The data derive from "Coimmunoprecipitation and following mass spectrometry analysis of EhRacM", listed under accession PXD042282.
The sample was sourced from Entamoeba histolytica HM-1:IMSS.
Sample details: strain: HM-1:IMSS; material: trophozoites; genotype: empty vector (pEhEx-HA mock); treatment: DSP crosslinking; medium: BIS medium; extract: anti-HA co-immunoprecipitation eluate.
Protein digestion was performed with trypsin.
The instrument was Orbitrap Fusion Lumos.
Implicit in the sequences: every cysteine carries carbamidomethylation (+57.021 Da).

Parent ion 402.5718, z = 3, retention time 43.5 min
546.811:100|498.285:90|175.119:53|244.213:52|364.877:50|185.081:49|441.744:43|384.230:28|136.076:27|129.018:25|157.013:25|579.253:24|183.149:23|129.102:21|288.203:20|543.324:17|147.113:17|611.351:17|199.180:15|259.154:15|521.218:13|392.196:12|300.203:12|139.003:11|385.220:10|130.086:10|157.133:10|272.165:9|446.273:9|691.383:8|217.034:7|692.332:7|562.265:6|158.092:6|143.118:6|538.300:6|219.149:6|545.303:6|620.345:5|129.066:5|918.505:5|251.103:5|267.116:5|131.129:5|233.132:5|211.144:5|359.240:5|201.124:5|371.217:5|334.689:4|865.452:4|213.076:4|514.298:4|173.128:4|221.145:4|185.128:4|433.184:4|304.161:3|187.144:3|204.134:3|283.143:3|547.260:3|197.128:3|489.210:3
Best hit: IPIDRPPIER, probability 0.99
Matched intensity: 45% | Cleavages seen: 8 of 9 | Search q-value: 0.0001 | From protein: Uncharacterized protein (EHI_178970, C4LUW0) | Residues: 432-441 | Protein's organism: Entamoeba histolytica | Observed mass: 1204.694 Da | Residues whose order the peaks leave open: P7-I8
Labelled peaks:
- 158.092: y1-17
- 175.119: y1
- 183.149: a2
- 211.144: b2
- 304.161: y2
- 364.877: y9^3
- 384.230: y6^2
- 385.220: IDR internal
- 441.744: y7^2
- 498.285: y8^2
- 514.298: y4
- 538.300: y9-17^2
- 546.811: y9^2
- 611.351: y5
- 865.452: y7-17